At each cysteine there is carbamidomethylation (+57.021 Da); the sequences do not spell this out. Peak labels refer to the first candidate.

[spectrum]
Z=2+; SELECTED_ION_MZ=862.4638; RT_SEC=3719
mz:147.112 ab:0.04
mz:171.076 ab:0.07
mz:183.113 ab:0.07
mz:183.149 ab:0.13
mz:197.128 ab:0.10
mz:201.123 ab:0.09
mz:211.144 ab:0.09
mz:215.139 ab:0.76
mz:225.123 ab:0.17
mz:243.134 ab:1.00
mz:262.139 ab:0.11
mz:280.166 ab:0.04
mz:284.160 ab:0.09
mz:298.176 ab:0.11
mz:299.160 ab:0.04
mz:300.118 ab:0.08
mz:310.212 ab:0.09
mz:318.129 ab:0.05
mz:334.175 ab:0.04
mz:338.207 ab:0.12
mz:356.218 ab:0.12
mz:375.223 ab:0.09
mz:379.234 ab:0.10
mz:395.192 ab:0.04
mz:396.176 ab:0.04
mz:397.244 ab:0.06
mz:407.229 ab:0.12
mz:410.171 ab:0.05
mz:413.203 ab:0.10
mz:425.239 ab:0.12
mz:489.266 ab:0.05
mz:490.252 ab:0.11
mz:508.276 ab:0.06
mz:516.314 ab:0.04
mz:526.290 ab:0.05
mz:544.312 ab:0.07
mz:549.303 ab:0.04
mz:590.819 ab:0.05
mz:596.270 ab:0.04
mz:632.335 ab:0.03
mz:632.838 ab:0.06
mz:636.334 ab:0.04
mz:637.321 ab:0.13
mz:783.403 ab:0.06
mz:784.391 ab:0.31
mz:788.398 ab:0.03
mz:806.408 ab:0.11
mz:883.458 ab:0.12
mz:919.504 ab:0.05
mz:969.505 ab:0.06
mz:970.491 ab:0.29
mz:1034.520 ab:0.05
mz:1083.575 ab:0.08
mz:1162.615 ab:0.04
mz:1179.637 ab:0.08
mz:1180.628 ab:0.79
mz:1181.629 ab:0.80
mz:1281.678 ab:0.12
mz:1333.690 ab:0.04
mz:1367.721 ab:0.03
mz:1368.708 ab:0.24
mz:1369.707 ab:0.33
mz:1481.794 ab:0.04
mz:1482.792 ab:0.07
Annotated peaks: y1 at 147.112 | internal IS-H2O at 183.113 | internal PI-CO at 183.149 | internal IS at 201.123 | internal PI at 211.144 | a2 at 215.139 | b2-H2O at 225.123 | b2 at 243.134 | y2 at 262.139 | internal PIS-H2O at 280.166 | internal PIS at 298.176 | internal SVF at 334.175 | b3-H2O at 338.207 | b3 at 356.218 | y3 at 375.223 | internal PISV at 397.244 | internal FFN[+0.9840] at 410.171 | b4-H2O at 425.239 | y4 at 490.252 | b5-H2O at 526.290 | internal PISVF at 544.312 | y10^2+ at 590.819 | y11-H2O^2+ at 632.335 | y5 at 637.321 | y6 at 784.391 | y7 at 883.458 | y8 at 970.491 | y9 at 1083.575 | y10-H2O at 1162.615 | y10 at 1180.628 | y10 isotope at 1181.629 | y11 at 1281.678 | y12 at 1368.708 | y12 isotope at 1369.707 | y13 at 1481.794 | y13 isotope at 1482.792
Hits: {"ELISTPISVFFN[+0.9840]IDK": "very high, 98%"}
Modified residues: deamidation on N12
Theoretical neutral mass: 1722.9080 Da
Precursor mass error: +2.9 ppm
Share of listed intensity explained: 80%
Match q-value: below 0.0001
Observed mass: 1722.913 Da

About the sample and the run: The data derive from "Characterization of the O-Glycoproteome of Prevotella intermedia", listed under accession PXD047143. The sample derives from Prevotella intermedia ATCC 25611 = DSM 20706. Proteins were subjected to digestion with trypsin. The spectra were recorded on Orbitrap Fusion Lumos.